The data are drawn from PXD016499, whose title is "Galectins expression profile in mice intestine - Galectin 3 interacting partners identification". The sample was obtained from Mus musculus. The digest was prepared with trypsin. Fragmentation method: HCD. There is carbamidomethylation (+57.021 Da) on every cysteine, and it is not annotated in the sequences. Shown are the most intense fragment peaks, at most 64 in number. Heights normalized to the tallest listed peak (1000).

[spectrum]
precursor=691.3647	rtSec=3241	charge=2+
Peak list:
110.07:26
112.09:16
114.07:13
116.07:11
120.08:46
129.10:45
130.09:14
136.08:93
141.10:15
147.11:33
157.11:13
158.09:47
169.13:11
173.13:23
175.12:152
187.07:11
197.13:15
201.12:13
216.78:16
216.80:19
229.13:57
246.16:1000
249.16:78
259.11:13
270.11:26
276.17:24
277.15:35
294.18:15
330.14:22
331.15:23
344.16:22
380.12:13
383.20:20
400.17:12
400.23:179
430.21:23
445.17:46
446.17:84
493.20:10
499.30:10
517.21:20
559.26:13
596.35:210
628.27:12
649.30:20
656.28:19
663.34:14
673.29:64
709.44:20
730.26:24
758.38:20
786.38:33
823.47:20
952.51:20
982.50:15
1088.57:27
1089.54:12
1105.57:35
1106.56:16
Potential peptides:
1. YLH(ox)ENLPVPQR: 90%
Modifications: oxidation on H3
Calculated mass: 1380.7150 Da
Error: -0.1 ppm
From protein: Delta-1-pyrroline-5-carboxylate synthase (Aldh18a1, Q9Z110)
Protein positions: 782-792
Species: Mus musculus
Order not fixed by the main ion series: Y1-L2, P9-Q10
Peak labels: 110.07 imm H; 112.09 imm R-NH3; 136.08 imm Y; 157.11 y1-H2O; 158.09 y1-NH3; 175.12 y1; 249.16 a2; 277.15 b2; 294.18 internal PVP; 383.20 y3-NH3; 400.23 y3; 430.21 b3; 499.30 y4; 559.26 b4; 596.35 y5; 673.29 b5; 709.44 y6; 758.38 a6; 786.38 b6; 823.47 y7; 952.51 y8; 982.50 b8; 1105.57 y9